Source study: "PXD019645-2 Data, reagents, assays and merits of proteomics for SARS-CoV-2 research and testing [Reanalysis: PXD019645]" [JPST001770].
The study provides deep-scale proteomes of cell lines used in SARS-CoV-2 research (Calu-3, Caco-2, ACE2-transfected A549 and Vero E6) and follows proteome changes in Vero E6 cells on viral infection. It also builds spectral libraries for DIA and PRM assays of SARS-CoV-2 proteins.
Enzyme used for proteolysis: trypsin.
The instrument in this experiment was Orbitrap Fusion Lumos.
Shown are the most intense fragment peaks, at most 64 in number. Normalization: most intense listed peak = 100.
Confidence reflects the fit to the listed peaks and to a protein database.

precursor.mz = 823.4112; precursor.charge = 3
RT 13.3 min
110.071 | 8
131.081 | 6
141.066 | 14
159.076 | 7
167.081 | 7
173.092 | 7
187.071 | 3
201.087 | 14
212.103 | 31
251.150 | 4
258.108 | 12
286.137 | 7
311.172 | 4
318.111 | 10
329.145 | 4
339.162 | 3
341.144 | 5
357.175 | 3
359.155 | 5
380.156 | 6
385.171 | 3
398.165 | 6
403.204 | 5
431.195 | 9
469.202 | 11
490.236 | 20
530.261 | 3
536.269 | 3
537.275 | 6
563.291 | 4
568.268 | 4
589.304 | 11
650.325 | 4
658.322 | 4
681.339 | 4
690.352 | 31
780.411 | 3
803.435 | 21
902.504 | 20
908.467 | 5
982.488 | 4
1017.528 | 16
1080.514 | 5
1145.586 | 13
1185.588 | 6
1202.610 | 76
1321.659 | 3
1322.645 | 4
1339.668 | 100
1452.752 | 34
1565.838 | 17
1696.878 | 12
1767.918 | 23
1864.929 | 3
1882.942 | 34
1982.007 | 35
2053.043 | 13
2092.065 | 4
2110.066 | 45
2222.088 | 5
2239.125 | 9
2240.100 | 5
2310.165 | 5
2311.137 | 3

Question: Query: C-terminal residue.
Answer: Arginine, written R.

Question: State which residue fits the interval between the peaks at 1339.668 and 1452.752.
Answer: Delta = 113.084; match: leucine or isoleucine (L/I) (residue mass 113.084).

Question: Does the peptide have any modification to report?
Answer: No modifications to list.

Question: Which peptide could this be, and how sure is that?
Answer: GTAEGAVDAMLLHGQDVITVSNGGR [firm]

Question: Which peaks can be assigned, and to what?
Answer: 110.071 [Imm-H] | 131.081 [a2] | 141.066 [b2-H2O] | 159.076 [b2] | 173.092 [int. TA] | 187.071 [int. EG] | 201.087 [int. AE] | 212.103 [b3-H2O] | 251.150 [int. LH] | 258.108 [int. AEG] | 286.137 [int. AVD] | 318.111 [int. DAM] | 329.145 [int. AEGA] | 341.144 [b4-H2O] | 357.175 [int. EGAV] | 359.155 [b4] | 398.165 [b5-H2O] | 403.204 [y4] | 431.195 [int. DAML] | 469.202 [b6-H2O] | 490.236 [y5] | 568.268 [b7-H2O] | 589.304 [y6] | 690.352 [y7] | 803.435 [y8] | 902.504 [y9] | 1017.528 [y10] | 1145.586 [y11] | 1185.588 [y12-NH3] | 1202.610 [y12] | 1321.659 [y13-H2O] | 1322.645 [y13-NH3] | 1339.668 [y13] | 1452.752 [y14] | 1565.838 [y15] | 1696.878 [y16] | 1767.918 [y17] | 1864.929 [y18-H2O] | 1882.942 [y18] | 1982.007 [y19] | 2053.043 [y20] | 2092.065 [y21-H2O] | 2110.066 [y21] | 2222.088 [y22-NH3] | 2239.125 [y22] | 2310.165 [y23]

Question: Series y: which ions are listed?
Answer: y4, y5, y6, y7, y8, y9, y10, y11, y12, y13, y14, y15, y16, y17, y18, y19, y20, y21, y22 and y23.

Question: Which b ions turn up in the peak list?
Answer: b2 and b4.